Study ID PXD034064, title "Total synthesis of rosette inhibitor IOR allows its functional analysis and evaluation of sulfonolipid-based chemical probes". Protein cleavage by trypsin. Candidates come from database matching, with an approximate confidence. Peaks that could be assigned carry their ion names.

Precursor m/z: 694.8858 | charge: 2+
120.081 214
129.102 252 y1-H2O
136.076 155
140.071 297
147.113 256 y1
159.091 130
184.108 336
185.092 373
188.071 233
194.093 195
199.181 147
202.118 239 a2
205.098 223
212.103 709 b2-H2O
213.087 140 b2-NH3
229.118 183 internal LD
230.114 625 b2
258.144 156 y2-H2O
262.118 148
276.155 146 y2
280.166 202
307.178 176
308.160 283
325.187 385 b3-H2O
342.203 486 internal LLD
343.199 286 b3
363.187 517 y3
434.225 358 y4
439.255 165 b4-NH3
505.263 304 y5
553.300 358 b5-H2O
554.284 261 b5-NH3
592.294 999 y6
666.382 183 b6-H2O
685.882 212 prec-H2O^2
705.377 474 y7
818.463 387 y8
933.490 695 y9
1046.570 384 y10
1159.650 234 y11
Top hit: QTLLDLISAASEK (99%)
Modified residues: none
Monoisotopic mass: 1387.7559 Da
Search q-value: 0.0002
From protein: RNA helicase (PTSG_06940, F2UF88)
Precursor neutral mass: 1387.757 Da
Stretches of unproven order: Q1-T2